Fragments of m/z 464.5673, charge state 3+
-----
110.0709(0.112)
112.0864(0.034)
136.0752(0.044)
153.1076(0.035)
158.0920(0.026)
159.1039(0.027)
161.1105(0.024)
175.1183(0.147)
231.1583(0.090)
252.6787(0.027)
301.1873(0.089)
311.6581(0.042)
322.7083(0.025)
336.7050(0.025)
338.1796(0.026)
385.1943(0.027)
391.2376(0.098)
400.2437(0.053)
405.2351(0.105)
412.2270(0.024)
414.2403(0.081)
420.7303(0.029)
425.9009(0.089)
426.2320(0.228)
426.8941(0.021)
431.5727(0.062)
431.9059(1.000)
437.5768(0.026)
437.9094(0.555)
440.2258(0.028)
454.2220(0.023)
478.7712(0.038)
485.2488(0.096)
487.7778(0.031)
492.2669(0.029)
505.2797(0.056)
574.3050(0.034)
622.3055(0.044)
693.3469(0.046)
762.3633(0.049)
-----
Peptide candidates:
1) [iTRAQ8plex]-RAS[Phospho]AHFYR (0.99)
Mass error: -0.9 ppm
Explained intensity: 56%
Bond coverage: 6 of 7
Annotation:
110.0709	Imm-H
112.0864	Imm-R-NH3
136.0752	Imm-Y
158.0920	y1-NH3
175.1183	y1
231.1583	b1++
301.1873	b3-H3PO4++
311.6581	y4++
336.7050	b4-H3PO4++
338.1796	y2
405.2351	b5-H3PO4++
431.9059	p-H3PO4+++
454.2220	b5++
478.7712	b6-H3PO4++
485.2488	y3
622.3055	y4
693.3469	y5
762.3633	y6-H3PO4

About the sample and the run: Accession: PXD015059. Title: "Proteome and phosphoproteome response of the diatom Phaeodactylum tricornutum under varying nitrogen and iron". Sample species: Phaeodactylum tricornutum. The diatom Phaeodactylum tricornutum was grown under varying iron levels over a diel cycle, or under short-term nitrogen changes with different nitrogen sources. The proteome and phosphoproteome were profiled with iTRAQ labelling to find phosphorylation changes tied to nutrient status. Sample details: material: cells; fraction: fraction 2. Mass spectrometer: LTQ Orbitrap Velos.